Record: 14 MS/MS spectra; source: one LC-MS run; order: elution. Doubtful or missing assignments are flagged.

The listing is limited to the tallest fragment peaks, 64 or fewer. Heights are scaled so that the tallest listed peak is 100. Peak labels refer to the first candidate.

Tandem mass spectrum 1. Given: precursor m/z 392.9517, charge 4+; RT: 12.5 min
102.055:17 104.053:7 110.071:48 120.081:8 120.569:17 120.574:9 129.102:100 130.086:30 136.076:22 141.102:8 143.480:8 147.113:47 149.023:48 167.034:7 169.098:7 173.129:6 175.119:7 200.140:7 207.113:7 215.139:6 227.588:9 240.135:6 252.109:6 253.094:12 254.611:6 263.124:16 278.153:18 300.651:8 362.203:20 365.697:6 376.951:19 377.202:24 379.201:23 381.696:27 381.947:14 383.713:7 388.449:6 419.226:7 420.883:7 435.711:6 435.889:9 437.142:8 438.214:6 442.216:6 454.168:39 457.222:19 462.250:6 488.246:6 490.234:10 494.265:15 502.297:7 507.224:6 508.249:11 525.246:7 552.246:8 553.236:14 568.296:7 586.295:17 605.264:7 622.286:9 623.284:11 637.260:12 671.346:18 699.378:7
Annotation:
y1-H2O 129.102
Imm-H 110.071
y1 147.113
y1-NH3 130.086
parent-CH4SO^4 isotope 377.202
y10^3 379.201
y4 362.203
y12^3 457.222
parent-CH4SO^4 376.951
y6 586.295
Imm-E 102.055
Imm-M 104.053
y10^2 568.296
y7 699.378
b2 200.140
y9-H2O^2 462.250
parent-H2O^4 388.449
int(HGG) 252.109
b7^2 435.711
Sequence: AKSM(+15.99)H(+57.02)ELISHGGTK
Confidence in the match: long shot
Also possible: AKSM(+15.99)HE(+57.02)LISHGGTK - long shot

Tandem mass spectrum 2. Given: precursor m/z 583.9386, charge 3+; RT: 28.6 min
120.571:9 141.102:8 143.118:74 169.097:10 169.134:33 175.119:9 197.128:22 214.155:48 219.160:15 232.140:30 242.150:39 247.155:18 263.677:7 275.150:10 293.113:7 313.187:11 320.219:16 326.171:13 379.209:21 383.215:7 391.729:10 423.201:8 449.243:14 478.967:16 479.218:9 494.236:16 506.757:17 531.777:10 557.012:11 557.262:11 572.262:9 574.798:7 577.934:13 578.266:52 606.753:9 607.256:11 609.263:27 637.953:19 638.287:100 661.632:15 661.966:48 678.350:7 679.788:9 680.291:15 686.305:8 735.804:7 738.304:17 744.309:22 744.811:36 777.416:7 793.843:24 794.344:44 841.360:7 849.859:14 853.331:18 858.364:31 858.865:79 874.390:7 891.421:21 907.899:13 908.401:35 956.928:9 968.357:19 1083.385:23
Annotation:
a1 143.118
parent-NH3^3 578.266
y5 609.263
y9 1083.385
y3 379.209
y8 968.357
y7 853.331
b8^2 506.757
y6 738.304
y4 494.236
b7^2 449.243
parent-H2O^3 577.934
b6^2 391.729
y1 175.119
b11^2 686.305
b6-NH3^2 383.215
Sequence: (+42.01)-KRQVLDDDEDDGFR
Confidence in the match: likely
Also possible: K(+42.01)RQVLDDDEDDGFR - long shot

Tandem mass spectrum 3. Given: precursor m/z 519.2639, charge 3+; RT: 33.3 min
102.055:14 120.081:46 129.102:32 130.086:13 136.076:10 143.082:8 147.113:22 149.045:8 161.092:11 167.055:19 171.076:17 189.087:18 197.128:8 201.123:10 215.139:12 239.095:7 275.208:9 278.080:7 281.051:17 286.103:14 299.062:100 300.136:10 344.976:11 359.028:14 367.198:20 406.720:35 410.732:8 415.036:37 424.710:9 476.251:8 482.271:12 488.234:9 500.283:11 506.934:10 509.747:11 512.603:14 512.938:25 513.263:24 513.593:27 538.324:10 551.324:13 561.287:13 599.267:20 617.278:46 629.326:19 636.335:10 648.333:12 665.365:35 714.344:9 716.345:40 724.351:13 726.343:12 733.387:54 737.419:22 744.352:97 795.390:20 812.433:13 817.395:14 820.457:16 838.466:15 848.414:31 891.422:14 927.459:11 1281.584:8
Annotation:
b6 744.352
Imm-F 120.081
y6^2 406.720
y5 665.365
y1-H2O 129.102
parent-NH3^3 513.593
parent-H2O^3 513.263
y1 147.113
b5 629.326
b7 891.422
a1 102.055
y6 812.433
y1-NH3 130.086
y4 551.324
b4-H2O 482.271
b6-H2O 726.343
y5-NH3 648.333
b4 500.283
y7 927.459
y2 275.208
y11^3 476.251
b10 1281.584
Sequence: ERITEDFNM(+31.99)LKK
Confidence in the match: very likely
PTMs: dioxidation on M9; Chemical formula: C66H110N18O23S; Cleavages seen: 8 of 11; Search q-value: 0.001; Species: Caenorhabditis elegans

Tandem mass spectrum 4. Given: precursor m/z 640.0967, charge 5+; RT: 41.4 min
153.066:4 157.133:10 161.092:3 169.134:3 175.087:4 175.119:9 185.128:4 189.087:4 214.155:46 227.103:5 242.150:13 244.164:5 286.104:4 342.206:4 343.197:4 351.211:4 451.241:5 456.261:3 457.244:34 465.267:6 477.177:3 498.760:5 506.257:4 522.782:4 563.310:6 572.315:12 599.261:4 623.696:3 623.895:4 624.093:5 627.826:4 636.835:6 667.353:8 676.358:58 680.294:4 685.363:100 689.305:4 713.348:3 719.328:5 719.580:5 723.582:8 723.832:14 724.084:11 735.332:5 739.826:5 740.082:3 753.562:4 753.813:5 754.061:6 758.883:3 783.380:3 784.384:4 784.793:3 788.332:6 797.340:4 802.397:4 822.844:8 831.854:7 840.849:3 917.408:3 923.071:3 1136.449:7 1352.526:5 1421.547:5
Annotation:
y11^2 685.363
y11-H2O^2 676.358
a2 214.155
y11^3 457.244
b2 242.150
y9^2 572.315
y1 175.119
b15-H2O^2 831.854
y10^2 636.835
y9-H2O^2 563.310
y7^2 465.267
b14-H2O^2 788.332
int(PE) 227.103
b13^2 739.826
y3^2 244.164
b14^2 797.340
y10-H2O^2 627.826
b3 343.197
b12-H2O^2 680.294
y12^3 506.257
int(TS) 189.087
b12^2 689.305
y5^2 351.211
y13^2 802.397
y5-H2O^2 342.206
y8^2 522.782
b15^2 840.849
y7-H2O^2 456.261
y12^2 758.883
y23^3 923.071
int(TS-CO) 161.092
Sequence: (+57.02)-ALTSDDDRPYADTDSM(+15.99)PEVDLDVDRRR
Confidence in the match: likely

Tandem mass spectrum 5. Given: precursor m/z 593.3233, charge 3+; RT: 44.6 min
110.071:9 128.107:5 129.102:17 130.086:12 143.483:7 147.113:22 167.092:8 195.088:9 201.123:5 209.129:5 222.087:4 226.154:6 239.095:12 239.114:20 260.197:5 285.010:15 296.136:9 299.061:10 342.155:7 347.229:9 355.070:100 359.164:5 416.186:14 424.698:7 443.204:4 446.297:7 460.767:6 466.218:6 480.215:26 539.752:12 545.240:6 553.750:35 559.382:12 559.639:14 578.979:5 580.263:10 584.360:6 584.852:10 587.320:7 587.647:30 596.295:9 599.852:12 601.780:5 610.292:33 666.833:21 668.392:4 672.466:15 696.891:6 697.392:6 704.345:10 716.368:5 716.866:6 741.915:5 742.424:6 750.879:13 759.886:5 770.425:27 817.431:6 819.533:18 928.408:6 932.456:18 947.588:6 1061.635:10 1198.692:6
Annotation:
b8^2 553.750
b9^2 610.292
parent-NH3^3 587.647
y12^2 770.425
b7^2 480.215
y1 147.113
b10^2 666.833
b2 239.114
y7 819.533
y1-H2O 129.102
y6 672.466
y13^3 559.639
b6^2 416.186
b12-H2O^2 750.879
y1-NH3 130.086
y10^2 599.852
y5 559.382
b4 580.263
y9 1061.635
y3 347.229
Imm-H 110.071
parent-H2O^3 587.320
y4 446.297
int(FH(+57.02)) 342.155
y8 947.588
y11^2 isotope 697.392
y11^2 696.891
y10 1198.692
b11^2 isotope 716.866
b8-NH3^2 545.240
y2 260.197
b5^2 359.164
b9-NH3^2 601.780
int(SL) 201.123
b12^2 759.886
b11^2 716.368
Sequence: THFH(+57.02)HNQFIIVSLK
Confidence in the match: likely
Also possible: TH(+57.02)FHHNQFIIVSLK - long shot

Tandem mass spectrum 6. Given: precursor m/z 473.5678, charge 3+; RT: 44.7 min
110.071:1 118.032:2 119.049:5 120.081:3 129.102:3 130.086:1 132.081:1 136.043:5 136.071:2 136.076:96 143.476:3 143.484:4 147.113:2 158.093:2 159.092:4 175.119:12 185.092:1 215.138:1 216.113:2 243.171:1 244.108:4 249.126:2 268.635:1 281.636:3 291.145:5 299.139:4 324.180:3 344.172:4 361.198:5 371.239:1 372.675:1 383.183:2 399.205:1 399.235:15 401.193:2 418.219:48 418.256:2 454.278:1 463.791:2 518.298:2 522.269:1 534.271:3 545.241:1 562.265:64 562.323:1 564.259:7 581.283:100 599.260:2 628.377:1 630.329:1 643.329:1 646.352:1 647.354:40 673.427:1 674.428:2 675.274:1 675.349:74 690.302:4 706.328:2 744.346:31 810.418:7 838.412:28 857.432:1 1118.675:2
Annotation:
y4 581.283
Imm-Y 136.076
b5 675.349
b4 562.265
y3 418.219
a5 647.354
y5 744.346
b6 838.412
b3 399.235
y1 175.119
a6 810.418
y4-NH3 564.259
y2 361.198
y4^2 291.145
Imm-W 159.092
int(GW) 244.108
y2-NH3 344.172
a4 534.271
b4^2 281.636
y3-NH3 401.193
y1-NH3 158.093
int(GW-CO) 216.113
y6 857.432
a3 371.239
b4-NH3 545.241
y5^2 372.675
Sequence: RLEM(+31.99)IYYGWR
Confidence in the match: very likely
PTMs: dioxidation on M4; Chemical formula: C65H95N17O17S; Cleavages seen: 7 of 9; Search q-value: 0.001; Species: Caenorhabditis elegans

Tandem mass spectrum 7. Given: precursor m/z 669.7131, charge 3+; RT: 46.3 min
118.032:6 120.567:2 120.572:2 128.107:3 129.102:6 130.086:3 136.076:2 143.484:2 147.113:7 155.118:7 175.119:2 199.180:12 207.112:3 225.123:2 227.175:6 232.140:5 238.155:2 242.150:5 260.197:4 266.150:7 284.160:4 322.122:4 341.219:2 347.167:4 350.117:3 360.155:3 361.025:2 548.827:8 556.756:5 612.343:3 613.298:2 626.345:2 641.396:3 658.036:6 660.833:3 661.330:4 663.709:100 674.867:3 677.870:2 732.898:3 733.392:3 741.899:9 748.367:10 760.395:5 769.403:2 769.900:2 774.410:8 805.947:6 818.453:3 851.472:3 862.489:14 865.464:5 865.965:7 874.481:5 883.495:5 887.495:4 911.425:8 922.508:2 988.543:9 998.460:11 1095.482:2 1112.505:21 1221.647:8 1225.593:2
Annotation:
parent-H2O^3 663.709
y15^2 862.489
int(II-CO) 199.180
y13^2 741.899
y10^2 548.827
y1 147.113
b2-H2O 266.150
b15-NH3^2 865.965
y14^2 805.947
int(II) 227.175
y1-H2O 129.102
int(QL) 242.150
b15-H2O^2 865.464
b13-H2O^2 760.395
y2 260.197
b2 284.160
a1 128.107
y1-NH3 130.086
y13-NH3^2 733.392
b11-H2O^2 674.867
y6 641.396
y13-H2O^2 732.898
y12^2 677.870
b13^2 isotope 769.900
b16-NH3^2 922.508
b13^2 769.403
Sequence: (+42.01)-LQLKQEEIRADNGPIIK
Confidence in the match: likely

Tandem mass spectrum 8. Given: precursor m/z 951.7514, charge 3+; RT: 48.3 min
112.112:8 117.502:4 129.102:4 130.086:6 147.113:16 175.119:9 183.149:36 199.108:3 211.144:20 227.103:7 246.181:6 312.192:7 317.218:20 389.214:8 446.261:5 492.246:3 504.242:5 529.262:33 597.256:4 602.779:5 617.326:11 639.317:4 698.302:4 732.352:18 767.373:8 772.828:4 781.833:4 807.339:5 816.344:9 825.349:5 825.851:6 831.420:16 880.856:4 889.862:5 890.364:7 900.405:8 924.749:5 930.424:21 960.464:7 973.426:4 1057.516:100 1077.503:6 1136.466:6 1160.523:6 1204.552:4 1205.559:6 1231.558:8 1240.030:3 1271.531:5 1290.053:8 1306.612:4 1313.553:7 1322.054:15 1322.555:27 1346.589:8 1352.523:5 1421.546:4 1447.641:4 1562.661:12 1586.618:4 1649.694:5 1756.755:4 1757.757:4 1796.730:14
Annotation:
y9 1057.516
a2 183.149
y9^2 529.262
y23^2 isotope 1322.555
b2 211.144
y6 732.352
y7 831.420
y23^2 1322.054
b16 1796.730
b14 1562.661
y5 617.326
b15-H2O^2 816.344
y1 175.119
b12 1346.589
b11 1231.558
y3 389.214
b8 900.405
y23-CH4SO^2 1290.053
int(PE) 227.103
y8 960.464
b3 312.192
b16-H2O^2 isotope 890.364
b10 1160.523
b15^2 isotope 825.851
y22^2 1271.531
y4 504.242
y10^2 602.779
b16-H2O^2 889.862
b15^2 825.349
b15 1649.694
b14-H2O^2 772.828
b14^2 781.833
y10 1204.552
b13 1447.641
int(PE-CO) 199.108
Sequence: (+26.02)-ALTSDDDRPYADTDSM(+15.99)PEVDLDVDR
Confidence in the match: toss-up

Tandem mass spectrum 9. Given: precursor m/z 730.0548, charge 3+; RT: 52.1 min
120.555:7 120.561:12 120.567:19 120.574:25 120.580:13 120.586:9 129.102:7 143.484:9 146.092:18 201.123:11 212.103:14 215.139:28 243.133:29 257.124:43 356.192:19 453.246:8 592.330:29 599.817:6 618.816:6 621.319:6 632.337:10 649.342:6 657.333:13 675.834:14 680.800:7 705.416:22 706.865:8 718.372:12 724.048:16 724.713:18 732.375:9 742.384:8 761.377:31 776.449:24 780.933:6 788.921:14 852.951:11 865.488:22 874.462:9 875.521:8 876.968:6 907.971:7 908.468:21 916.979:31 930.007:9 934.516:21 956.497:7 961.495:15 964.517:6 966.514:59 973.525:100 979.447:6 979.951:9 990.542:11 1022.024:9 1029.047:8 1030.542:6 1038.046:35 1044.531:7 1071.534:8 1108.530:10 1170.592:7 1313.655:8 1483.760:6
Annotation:
y16^2 966.514
b2 257.124
y6 761.377
y15^2 916.979
y15-NH3^2 908.468
b8-H2O 934.516
b3 356.192
parent-H2O^3 724.048
y8 961.495
y13^2 788.921
y11^2 675.834
y14^2 852.951
y5 632.337
y9 1108.530
y7 874.462
y12^2 732.375
y17-NH3^2 1022.024
y9-CH4SO 1044.531
y15-H2O^2 907.971
y17^2 1030.542
y10^2 618.816
Sequence: (+57.02)-AQVQQLINKM(+15.99)SIEQELSR
Confidence in the match: likely

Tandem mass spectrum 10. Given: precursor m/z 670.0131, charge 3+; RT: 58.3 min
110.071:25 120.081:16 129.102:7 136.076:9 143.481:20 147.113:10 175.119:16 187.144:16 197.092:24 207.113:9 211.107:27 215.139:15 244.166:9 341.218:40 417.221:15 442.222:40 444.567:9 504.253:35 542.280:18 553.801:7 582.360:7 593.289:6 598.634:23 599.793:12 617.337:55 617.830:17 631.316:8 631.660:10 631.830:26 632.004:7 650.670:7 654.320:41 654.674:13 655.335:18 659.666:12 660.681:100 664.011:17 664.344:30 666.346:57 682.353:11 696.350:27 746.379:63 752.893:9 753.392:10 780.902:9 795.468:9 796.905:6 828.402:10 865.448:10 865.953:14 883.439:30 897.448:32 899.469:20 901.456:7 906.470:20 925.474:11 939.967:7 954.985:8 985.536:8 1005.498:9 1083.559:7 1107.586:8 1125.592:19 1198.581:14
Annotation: no ion series assigned
Sequence: no peptide assigned

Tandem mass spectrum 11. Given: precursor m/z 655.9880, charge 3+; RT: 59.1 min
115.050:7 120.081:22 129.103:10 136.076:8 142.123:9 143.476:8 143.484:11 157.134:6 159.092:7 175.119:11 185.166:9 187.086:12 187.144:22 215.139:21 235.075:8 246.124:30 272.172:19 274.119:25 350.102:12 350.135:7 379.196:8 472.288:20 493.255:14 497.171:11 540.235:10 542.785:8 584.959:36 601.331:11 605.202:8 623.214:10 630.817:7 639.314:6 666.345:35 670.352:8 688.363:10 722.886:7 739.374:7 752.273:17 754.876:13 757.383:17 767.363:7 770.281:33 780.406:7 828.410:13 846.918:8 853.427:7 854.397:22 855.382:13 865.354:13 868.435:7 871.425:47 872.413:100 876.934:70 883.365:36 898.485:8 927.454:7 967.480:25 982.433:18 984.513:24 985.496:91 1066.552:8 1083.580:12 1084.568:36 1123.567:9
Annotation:
y8 871.425
b7 883.365
b6 770.281
a2 246.124
b2 274.119
y9-NH3 967.480
y9 984.513
y8-NH3 854.397
Imm-F 120.081
y4 472.288
y2 272.172
b8 982.433
b6-H2O 752.273
y7 757.383
b7-H2O 865.354
int(M(+15.99)SD) 350.102
y10 1083.580
int(M(+15.99)SDF) 497.171
y5 601.331
y1 175.119
b5 623.214
y6 688.363
y10-NH3 1066.552
y6-H2O 670.352
b5-H2O 605.202
y15^2 846.918
y7^2 379.196
int(M(+15.99)S) 235.075
y7-H2O 739.374
int(SDF) 350.135
Imm-W 159.092
Sequence: SWM(+15.99)SDFIVLNS(-18.01)SESLPR
Confidence in the match: likely
Also possible: SWM(+15.99)SDFIVLNSS(-18.01)ESLPR - long shot
Species: Caenorhabditis elegans

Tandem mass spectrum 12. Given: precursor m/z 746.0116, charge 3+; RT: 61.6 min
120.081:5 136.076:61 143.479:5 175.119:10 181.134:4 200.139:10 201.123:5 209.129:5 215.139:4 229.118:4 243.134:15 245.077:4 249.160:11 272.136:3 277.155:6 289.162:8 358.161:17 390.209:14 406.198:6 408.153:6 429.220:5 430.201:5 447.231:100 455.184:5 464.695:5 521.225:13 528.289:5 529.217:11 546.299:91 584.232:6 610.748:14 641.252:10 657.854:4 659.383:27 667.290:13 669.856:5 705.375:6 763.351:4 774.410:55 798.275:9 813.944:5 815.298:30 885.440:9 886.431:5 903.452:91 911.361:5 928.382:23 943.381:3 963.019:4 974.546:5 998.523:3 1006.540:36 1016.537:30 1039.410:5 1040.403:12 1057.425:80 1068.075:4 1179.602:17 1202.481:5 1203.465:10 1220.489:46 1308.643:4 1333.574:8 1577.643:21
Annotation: no ion series assigned
Sequence: unidentified

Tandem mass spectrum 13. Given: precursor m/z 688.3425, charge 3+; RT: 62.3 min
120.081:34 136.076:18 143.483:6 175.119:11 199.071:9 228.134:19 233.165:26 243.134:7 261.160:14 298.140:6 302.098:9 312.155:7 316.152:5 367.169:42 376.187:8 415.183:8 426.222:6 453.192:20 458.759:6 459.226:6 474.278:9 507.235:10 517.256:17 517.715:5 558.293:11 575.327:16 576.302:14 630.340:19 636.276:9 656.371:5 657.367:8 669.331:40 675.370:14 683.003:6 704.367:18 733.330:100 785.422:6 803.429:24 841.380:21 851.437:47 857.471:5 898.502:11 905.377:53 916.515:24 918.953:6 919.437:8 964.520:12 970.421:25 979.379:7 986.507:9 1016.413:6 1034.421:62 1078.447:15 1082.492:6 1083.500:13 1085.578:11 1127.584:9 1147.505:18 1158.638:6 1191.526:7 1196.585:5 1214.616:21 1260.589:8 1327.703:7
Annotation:
y6 733.330
y8 1034.421
y7 905.377
y6^2 367.169
y6-CH4SO 669.331
Imm-F 120.081
a2 233.165
y8-CH4SO 970.421
b7 803.429
b8 916.515
y7-CH4SO 841.380
y7^2 453.192
int(VQ) 228.134
y9 1147.505
b5 576.302
b6 675.370
b2 261.160
y9-CH4SO 1083.500
y1 175.119
b5-H2O 558.293
b8-H2O 898.502
y4 507.235
y5 636.276
int(ED(+57.02)) 302.098
y10 1260.589
b3 376.187
b6-H2O 657.367
int(LED(+57.02)) 415.183
int(LE) 243.134
b10 1158.638
b7-H2O 785.422
b4-H2O 459.226
y8-H2O 1016.413
int(DTV-H2O) 298.140
y10-CH4SO 1196.585
int(DTV) 316.152
y8^2 517.715
Sequence: FLDTVVQLLED(+57.02)PENM(+15.99)AR
Confidence in the match: very likely
PTMs: carbamidomethylation on D11 and oxidation on M15; Chemical formula: C89H143N23O31S; Cleavages seen: 12 of 16; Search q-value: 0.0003; Species: Caenorhabditis elegans

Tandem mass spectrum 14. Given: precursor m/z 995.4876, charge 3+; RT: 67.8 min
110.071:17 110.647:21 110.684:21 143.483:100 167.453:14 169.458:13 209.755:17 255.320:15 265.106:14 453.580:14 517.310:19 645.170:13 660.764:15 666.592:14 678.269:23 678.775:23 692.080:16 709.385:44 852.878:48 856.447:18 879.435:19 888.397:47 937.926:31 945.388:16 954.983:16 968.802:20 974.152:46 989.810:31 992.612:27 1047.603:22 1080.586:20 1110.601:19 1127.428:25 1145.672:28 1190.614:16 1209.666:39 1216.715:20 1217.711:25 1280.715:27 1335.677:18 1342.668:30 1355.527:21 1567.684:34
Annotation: no ion series assigned
Sequence: unknown

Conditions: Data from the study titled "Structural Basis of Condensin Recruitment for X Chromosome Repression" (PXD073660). Derived from Caenorhabditis elegans. The study asks how the C. elegans dosage compensation condensin IDC is recruited to the X chromosomes and identifies SDC-3 as an adaptor binding the DPY-27 elbow. Purified recombinant condensin IDC subcomplexes and SDC-3 fragments were cross-linked with BS3 and analysed by cross-linking mass spectrometry to support cryo-EM structural modelling. Sample details: treatment: BS3 cross-linking; dose: 0.5 mM BS3; extract: in-gel trypsin digest of cross-linked bands. Digestion: trypsin. Spectrometer: Orbitrap Ascend.